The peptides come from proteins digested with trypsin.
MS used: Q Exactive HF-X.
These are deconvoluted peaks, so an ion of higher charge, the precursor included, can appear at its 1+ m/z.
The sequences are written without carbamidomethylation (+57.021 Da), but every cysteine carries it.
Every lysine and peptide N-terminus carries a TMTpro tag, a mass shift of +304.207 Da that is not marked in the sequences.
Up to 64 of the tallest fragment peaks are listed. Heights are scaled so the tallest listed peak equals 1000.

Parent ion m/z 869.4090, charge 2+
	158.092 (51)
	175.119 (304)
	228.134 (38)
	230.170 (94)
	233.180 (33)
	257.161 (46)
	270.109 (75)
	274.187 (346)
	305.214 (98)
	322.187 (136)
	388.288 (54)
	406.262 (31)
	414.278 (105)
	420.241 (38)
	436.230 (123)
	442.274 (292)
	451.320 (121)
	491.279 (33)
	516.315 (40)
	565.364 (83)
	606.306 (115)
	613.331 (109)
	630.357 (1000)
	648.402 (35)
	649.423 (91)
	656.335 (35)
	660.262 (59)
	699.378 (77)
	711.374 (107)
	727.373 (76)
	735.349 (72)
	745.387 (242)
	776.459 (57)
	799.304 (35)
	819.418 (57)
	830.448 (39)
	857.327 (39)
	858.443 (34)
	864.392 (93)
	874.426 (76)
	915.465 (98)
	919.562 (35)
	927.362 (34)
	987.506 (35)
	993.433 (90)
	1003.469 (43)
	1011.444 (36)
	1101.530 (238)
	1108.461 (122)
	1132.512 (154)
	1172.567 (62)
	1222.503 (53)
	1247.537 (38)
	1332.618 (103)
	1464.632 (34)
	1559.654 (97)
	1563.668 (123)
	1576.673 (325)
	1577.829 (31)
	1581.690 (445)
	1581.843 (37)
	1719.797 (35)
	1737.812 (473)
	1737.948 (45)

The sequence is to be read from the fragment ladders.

For the precursor at m/z 869.4090 in charge state 2+, the neutral mass is 1736.803 Da.

y ions, from the C-terminus, starting at water plus a proton (19.018):
y1 175.119: +156.101 = R
y2 274.187: +99.068 = V
y4 516.315: +242.128 = a mass that would fit E + L/I
y5 630.357: +114.042 = N
y6 745.387: +115.030 = tentatively D
y7 874.426: +129.039 = E
y8 1003.469: +129.043 = E
y9 1132.512: +129.043 = E
y10 1247.537: +115.025 = D
From the last y ion to the whole peptide (MH+): 490.27 = a mass that would fit W, or A + D, or E + G, after taking off the terminal +304.21

b series | from N-terminus | start H+ (1.007):
b? 491.279: +490.272 = a mass that would fit W, or A + D, or E + G, after taking off the terminal +304.21
b? 606.306: +115.027 = D
b? 735.349: +129.043 = E
b? 864.392: +129.043 = E
b? 993.433: +129.041 = E
b? 1108.461: +115.028 = tentatively D
b? 1222.503: +114.042 = N
b? 1464.632: +242.129 = a mass that would fit E + L/I
Between the last b ion and the whole peptide (MH+ - H2O): 255.17 = a mass that would fit R + V

So far the sequence reads [490.272 Da]DEEE[115.028 Da]N[242.129 Da]VR, with masses in place of the unread parts.

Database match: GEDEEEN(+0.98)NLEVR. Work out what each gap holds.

490.272 Da is (+304.21)-GE, whose residues add up to 490.271.
115.028 Da is N(+0.98), whose residues add up to 115.027.
242.129 Da is LE, whose residues add up to 242.127.
The peptide's calculated mass is 1736.803 Da.

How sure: high
Fragment assignments: {"158.092": "y1-NH3", "175.119": "y1", "228.134": "int NL", "257.161": "y2-NH3", "274.187": "y2", "305.214": "cleaved tag", "491.279": "b2", "516.315": "y4", "606.306": "b3", "613.331": "y5-NH3", "630.357": "y5", "727.373": "y6-H2O", "735.349": "b4", "745.387": "y6", "864.392": "b5", "874.426": "y7", "993.433": "b6", "1003.469": "y8", "1108.461": "b7", "1132.512": "y9", "1222.503": "b8", "1247.537": "y10", "1464.632": "b10", "1737.812": "precursor"}